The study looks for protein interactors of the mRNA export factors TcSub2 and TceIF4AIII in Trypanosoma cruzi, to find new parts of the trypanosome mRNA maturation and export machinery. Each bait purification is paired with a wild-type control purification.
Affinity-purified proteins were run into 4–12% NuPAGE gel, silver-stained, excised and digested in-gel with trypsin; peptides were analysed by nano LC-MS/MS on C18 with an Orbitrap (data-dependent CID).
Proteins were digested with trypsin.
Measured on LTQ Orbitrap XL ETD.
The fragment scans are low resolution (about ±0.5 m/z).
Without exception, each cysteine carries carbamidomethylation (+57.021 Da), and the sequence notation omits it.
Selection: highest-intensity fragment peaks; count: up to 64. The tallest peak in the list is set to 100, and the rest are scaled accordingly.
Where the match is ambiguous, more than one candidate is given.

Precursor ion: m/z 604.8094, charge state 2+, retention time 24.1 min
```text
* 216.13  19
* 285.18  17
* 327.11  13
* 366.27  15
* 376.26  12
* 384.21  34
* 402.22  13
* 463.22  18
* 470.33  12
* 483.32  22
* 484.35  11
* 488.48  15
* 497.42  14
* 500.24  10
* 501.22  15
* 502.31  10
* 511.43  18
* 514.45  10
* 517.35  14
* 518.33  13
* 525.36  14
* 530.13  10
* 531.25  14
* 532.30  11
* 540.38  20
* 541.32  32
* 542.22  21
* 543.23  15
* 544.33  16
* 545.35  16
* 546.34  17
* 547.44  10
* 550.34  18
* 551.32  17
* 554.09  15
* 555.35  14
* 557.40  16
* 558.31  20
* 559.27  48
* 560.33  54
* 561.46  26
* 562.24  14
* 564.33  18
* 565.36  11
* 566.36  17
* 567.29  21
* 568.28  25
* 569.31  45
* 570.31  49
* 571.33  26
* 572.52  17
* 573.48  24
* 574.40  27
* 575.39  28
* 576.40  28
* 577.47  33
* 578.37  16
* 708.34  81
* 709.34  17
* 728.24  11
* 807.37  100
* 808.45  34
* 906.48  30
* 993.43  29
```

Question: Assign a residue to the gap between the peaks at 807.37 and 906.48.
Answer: Delta = 99.11; match: valine (V) (residue mass 99.07).

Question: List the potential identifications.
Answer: NTSVVTGSSGTAK 0.98

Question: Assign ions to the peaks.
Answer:
216.13: b2
285.18: b3-H2O
376.26: y4
384.21: b4-H2O
402.22: b4
463.22: y5
483.32: b5-H2O
497.42: y11++
501.22: b5
550.34: y6
708.34: y8
709.34: y8 M+1
807.37: y9
808.45: y9 M+1
906.48: y10
993.43: y11

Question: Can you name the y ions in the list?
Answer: y4, y5, y6, y8, y9, y10 and y11.

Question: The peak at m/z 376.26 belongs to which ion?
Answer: m/z 376.26: y4, the last 4 residues (GTAK), charge 1+.